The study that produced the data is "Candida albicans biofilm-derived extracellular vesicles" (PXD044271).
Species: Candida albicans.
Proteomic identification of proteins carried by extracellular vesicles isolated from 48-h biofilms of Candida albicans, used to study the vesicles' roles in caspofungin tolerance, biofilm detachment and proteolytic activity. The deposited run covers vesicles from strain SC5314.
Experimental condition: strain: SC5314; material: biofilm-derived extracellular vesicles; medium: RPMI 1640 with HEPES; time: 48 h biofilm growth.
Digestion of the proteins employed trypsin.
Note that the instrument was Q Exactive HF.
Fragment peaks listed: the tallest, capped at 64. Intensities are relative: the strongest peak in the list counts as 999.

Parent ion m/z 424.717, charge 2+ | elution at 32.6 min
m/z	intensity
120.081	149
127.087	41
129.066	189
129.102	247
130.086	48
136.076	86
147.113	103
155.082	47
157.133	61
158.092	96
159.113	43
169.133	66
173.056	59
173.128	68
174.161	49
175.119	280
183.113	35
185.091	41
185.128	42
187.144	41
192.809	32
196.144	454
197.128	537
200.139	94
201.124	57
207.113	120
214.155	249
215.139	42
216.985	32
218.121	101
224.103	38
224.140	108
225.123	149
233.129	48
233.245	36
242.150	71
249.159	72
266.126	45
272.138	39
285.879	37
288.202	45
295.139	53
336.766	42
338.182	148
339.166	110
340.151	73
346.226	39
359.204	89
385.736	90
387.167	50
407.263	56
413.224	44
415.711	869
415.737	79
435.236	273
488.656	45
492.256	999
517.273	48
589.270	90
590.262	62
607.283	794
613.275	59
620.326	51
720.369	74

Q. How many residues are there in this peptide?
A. Residue count: 7.

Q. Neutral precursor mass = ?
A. Mass (neutral) 847.419 Da, computed as (m/z − 1.00728) × 2.

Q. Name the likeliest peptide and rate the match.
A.
1. QIDGPYR (prob. 99%)

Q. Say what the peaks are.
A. 175.12 is y1, 338.18 is y2, 435.24 is y3, 492.26 is y4, 607.28 is y5, 720.37 is y6, 242.15 is b2, 158.09 is y1-NH3, 589.27 is y5-H2O, 590.26 is y5-NH3, 295.14 is y5-H2O²⁺, 224.14 is b2-H2O, 225.12 is b2-NH3, 339.17 is b3-H2O, 340.15 is b3-NH3, 214.16 is a2, 415.71 is p-H2O²⁺, 127.09 is internal GP-CO, 155.08 is internal GP, 173.06 is internal DG, 136.08 is imm Y

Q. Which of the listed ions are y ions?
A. y1, y2, y3, y4, y5 and y6.

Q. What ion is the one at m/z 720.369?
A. You are looking at y6 at m/z 720.369, which corresponds to the last 6 residues (IDGPYR), charge 1+.

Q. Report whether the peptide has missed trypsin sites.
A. None.